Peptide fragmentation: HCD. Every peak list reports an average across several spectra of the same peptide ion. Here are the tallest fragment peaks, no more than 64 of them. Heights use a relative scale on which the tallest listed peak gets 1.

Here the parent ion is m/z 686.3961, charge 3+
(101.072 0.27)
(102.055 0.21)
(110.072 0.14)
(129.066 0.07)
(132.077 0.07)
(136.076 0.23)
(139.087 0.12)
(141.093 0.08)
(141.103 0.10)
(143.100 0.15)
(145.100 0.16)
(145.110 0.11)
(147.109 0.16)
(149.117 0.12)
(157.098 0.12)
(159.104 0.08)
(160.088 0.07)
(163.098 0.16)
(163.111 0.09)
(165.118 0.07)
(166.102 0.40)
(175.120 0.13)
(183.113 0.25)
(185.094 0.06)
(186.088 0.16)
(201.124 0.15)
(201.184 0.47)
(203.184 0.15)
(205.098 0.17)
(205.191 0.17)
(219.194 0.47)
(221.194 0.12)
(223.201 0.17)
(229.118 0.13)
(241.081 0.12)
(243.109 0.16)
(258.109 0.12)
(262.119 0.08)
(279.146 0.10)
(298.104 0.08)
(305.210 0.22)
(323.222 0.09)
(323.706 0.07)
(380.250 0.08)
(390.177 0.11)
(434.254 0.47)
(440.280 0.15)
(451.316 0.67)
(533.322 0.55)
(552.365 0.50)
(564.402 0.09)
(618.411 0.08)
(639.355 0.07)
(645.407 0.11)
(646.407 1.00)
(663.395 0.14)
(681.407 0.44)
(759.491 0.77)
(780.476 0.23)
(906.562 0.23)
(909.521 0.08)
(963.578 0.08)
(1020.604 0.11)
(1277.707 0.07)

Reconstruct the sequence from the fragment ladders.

The neutral mass calculated from the precursor m/z 686.3961 and charge 3+ is 2056.166 Da.

Here is the y series, read from the C-terminus and starting from water plus a proton (19.018):
y1 451.316: +432.298 = K(+304.21)
y2 552.365: +101.049 = T
y3 681.407: +129.042 = E
y4 780.476: +99.069 = V
y5 909.521: +129.045 = E
From: last y ion; to: whole peptide (MH+); difference: 1147.65 = a gap (residues unknown)

Reading from the N-terminal end, the b series starts at a proton (1.007):
b1 434.254: +433.247 = E with the terminal +304.21
b2 533.322: +99.068 = V
b3 646.407: +113.085 = L/I
b4 759.491: +113.084 = L/I
b5 906.562: +147.071 = F
b6 963.578: +57.016 = G
b7 1020.604: +57.026 = G
b9 1277.707: +257.103 = a gap (could be A + W, or E + Q, in either order)

Across the two ladders, b 1020.604 to the complement of y 909.521: 128.06 = Q

The matched peptide is [iTRAQ8plex]-EVLIFGGQEVETK[iTRAQ8plex], calculated mass 2056.167 Da. The ladders do not distinguish L from I.

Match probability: 99%
Fragment matches: b3+ = 646.407 | b4+ = 759.491 | y1+ = 451.316 | b2+ = 533.322 | y2+ = 552.365 | b1+ = 434.254 | y3+ = 681.407 | imm Q = 101.072 | b5+ = 906.562 | y4+ = 780.476 | tag ion = 305.210 | imm E = 102.055 | internal FG = 205.098 | internal GGQ = 243.109 | internal GQ = 186.088 | internal EV-CO = 201.124 | y3-H2O+ = 663.395 | internal EV = 229.118 | internal QE = 258.109 | internal FGGQ = 390.177 | b7+ = 1020.604 | a3+ = 618.411 | y5+ = 909.521 | b6+ = 963.578 | internal FGG = 262.119 | b9+ = 1277.707